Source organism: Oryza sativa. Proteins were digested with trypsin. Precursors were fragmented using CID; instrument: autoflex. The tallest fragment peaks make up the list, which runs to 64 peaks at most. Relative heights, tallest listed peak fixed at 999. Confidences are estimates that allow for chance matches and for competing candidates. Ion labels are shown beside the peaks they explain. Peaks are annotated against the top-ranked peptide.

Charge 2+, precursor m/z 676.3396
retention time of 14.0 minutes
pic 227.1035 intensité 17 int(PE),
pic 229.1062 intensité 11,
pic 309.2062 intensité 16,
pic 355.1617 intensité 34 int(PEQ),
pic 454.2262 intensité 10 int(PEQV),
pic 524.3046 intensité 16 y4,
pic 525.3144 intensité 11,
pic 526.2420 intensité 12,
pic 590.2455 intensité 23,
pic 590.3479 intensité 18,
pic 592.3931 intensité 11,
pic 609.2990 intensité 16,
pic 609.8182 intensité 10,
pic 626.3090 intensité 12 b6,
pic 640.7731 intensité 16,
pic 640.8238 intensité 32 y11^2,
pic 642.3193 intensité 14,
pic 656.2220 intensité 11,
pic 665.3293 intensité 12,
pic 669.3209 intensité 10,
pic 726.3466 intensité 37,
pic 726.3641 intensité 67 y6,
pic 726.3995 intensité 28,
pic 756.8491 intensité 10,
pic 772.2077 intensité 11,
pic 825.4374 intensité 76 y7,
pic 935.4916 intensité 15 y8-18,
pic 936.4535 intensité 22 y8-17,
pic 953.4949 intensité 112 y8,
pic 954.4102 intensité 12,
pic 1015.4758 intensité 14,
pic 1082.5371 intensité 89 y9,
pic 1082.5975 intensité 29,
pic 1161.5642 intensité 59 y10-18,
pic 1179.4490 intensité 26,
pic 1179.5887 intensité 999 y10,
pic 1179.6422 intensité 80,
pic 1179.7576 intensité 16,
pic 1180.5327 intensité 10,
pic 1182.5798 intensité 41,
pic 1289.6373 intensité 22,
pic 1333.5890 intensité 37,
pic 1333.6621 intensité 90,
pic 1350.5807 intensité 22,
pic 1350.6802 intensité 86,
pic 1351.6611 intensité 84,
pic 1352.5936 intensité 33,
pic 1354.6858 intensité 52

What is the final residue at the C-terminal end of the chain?
Lysine (K).

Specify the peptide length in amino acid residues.
12 residues in total.

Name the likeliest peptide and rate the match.
ATPEQVSDYTLK
Reliability: very high

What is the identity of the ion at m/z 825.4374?
Peak m/z 825.4374 -> y7: the last 7 residues (VSDYTLK), charge 1+.

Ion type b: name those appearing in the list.
b6.